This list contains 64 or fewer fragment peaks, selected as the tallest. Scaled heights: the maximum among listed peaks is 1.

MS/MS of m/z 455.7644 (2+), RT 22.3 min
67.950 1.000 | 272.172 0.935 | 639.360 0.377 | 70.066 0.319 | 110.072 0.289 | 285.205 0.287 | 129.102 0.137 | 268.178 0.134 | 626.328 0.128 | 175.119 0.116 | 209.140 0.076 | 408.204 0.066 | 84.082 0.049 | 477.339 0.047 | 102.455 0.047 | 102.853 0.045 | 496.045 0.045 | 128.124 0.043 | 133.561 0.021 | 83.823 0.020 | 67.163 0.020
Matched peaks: 175.119 y1 +R | 272.172 y2 +P | 626.328 y6 | 285.205 b2 +KR | 639.360 b6 | 268.178 b2-NH3 | 70.066 P immonium | 84.082 K-NH3 immonium
Suggested sequence: KRPAGEPR - high
Chemical formula: C38H67N15O11; Theoretical neutral mass: 909.5144 Da; Precursor mass error: -0.2 ppm; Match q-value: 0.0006; Taxon: Pseudomonas putida; Measured neutral mass: 909.514 Da

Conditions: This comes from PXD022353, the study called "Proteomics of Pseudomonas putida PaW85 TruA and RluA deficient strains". In terms of species, the sample is from Pseudomonas putida KT2440. Enzyme: trypsin. The data come from LTQ Orbitrap XL.